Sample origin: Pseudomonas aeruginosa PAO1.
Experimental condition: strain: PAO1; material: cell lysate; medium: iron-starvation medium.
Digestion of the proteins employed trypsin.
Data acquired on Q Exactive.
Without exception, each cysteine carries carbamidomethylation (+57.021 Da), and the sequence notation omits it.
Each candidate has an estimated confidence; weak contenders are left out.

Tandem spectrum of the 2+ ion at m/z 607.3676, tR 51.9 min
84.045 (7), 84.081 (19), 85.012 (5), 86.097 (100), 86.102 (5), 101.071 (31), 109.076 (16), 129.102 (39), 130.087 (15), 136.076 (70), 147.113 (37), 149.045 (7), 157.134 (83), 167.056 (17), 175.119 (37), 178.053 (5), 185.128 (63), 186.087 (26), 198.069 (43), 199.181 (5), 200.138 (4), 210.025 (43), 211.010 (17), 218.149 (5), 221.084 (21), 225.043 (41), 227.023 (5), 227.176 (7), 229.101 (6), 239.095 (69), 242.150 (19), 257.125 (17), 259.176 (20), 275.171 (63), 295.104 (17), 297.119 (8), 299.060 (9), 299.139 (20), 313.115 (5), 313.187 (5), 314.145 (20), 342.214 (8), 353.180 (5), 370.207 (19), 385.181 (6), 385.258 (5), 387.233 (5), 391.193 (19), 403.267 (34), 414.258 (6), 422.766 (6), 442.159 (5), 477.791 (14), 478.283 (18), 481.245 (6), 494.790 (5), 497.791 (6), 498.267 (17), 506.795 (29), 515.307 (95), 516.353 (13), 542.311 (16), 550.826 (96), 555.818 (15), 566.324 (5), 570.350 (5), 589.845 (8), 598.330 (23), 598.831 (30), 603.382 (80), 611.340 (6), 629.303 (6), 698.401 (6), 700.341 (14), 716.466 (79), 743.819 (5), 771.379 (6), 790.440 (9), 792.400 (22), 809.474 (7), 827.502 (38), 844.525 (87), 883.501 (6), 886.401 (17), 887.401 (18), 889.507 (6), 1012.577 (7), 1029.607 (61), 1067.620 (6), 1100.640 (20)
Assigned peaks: 147.113: y1, 218.149: y2, 275.171: y3, 403.267: y4, 516.353: y5, 603.382: y6, 716.466: y7, 844.525: y8, 422.766: y8^2+, 1029.607: y10, 515.307: y10^2+, 1100.640: y11, 550.826: y11^2+, 185.128: b2, 242.150: b3, 370.207: b4, 498.267: b5, 1067.620: b11, 129.102: y1-H2O, 130.087: y1-NH3, 200.138: y2-H2O, 385.258: y4-H2O, 827.502: y8-NH3, 477.791: y9-H2O^2+, 478.283: y9-NH3^2+, 1012.577: y10-NH3, 506.795: y10-NH3^2+, 542.311: y11-NH3^2+, 353.180: b4-NH3, 481.245: b5-NH3, 157.134: a2, 342.214: a4, 186.087: GQ internal, 257.125: QQ internal, 314.145: GQQ internal, 385.181: AGQQ internal, 84.045: imm Q-NH3, 84.081: imm K-NH3, 86.097: imm L/I, 101.071: imm Q
Peptide call: LAGQQLSIKGAK (prob. 99%)
Mass error: +1.3 ppm; Cleavages seen: 11 of 11; Protein match: Large ribosomal subunit protein uL6 (rplF, Q9HWF0); Precursor neutral mass: 1212.721 Da